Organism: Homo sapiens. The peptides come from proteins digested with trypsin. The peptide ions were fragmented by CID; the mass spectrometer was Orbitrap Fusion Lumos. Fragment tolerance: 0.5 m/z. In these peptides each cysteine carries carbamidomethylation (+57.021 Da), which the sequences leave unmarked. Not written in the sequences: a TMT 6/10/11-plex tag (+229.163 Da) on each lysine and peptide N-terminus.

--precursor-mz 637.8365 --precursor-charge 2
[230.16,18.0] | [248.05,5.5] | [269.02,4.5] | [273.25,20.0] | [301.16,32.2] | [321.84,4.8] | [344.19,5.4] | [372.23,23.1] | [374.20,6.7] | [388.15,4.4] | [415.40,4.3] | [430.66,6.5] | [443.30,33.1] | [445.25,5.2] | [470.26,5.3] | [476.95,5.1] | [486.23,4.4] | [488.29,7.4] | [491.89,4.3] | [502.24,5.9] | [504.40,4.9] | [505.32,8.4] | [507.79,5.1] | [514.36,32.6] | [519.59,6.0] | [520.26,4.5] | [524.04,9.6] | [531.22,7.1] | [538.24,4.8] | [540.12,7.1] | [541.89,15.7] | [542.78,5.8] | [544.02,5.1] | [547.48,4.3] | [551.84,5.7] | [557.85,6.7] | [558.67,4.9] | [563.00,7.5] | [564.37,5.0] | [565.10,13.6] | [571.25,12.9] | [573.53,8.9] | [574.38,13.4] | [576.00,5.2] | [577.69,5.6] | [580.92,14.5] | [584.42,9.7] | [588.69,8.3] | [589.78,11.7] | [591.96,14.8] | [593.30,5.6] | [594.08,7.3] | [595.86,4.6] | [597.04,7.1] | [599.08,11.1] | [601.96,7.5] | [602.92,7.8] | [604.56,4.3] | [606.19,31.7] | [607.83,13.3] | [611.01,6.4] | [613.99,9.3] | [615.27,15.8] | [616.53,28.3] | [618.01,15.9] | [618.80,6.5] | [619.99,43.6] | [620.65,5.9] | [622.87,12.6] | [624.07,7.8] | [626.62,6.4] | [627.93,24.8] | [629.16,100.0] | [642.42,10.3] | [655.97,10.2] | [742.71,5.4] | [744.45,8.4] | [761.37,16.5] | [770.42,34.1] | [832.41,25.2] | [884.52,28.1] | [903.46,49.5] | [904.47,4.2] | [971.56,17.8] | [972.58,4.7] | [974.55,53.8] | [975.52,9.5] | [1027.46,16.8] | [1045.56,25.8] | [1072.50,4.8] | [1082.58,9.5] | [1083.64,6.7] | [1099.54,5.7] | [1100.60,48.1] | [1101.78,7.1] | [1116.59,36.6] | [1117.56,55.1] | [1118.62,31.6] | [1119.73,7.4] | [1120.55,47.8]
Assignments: parent-H2O^2 at 629.16, y9 at 974.55, y8 at 903.46, b9 at 1100.60, b6 at 770.42, b3 at 443.30, b4 at 514.36, b1 at 301.16, b7 at 884.52, y7 at 832.41, b2 at 372.23, a1 at 273.25, b8 at 971.56, y6 at 761.37, y5-H2O at 615.27, b5 at 642.42, y9 M+1 at 975.52, b9-H2O at 1082.58, y4 at 505.32, b9 M+1 at 1101.78, y3-NH3 at 374.20, a2 at 344.19, b8 M+1 at 972.58, a3 at 415.40, y8 M+1 at 904.47
Peptide: AAAAQQNSER
Probability: 99%
Modified residues: only the fixed ones
Precursor error: +0.5 ppm
Share of listed intensity explained: 42%
Bond coverage: 9 of 9
Protein match: Protein bicaudal C homolog 1 (BICC1, Q9H694)
Precursor neutral mass: 1273.658 Da
Order not fixed by the main ion series: none